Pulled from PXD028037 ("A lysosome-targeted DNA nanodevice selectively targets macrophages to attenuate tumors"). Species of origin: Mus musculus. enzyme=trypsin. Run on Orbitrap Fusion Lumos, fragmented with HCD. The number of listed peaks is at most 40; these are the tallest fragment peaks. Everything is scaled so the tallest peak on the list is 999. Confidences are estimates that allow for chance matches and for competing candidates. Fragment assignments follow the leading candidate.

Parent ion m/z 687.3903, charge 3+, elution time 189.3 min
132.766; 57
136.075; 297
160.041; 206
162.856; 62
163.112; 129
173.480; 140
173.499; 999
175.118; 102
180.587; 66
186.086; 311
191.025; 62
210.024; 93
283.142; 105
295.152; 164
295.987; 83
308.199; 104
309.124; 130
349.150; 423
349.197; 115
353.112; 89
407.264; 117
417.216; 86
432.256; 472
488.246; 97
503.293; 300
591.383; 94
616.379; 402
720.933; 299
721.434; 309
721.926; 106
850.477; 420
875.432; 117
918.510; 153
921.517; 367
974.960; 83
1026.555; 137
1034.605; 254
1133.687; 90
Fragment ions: [(175.118, "y1+ +R"), (432.256, "y4+ +GTV"), (503.293, "y5+ +A"), (616.379, "y6+ +I"), (850.477, "y8+ +YA"), (921.517, "y9+ +A"), (1034.605, "y10+ +I"), (1133.687, "y11+ +V"), (720.933, "y14++ +PPL"), (186.086, "b2+ +AN"), (349.150, "b3+ +Y"), (1026.555, "b10+"), (308.199, "int. PPL"), (407.264, "int. PPLV"), (591.383, "int. PPLVIA"), (136.075, "immonium Y"), (721.434, "y14++ isotope")]
Best match: ANYLASPPLVIAYAIAGTVR
Match confidence: very strong
Lower-ranked matches: none found
Modified residues: none
Formula: C96H154N24O26
Calculated mass: 2059.1466 Da
Precursor error: +1.2 ppm
Explained intensity: 59%
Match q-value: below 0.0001
Protein match: Cytoplasmic aconitate hydratase (Aco1, P28271)
Protein positions: 548-567
Organism: Mus musculus
Neutral mass: 2059.149 Da
Order not fixed by the main ion series: A1-N2, L4-S6, P7-L9, Y13-A14, G17-V19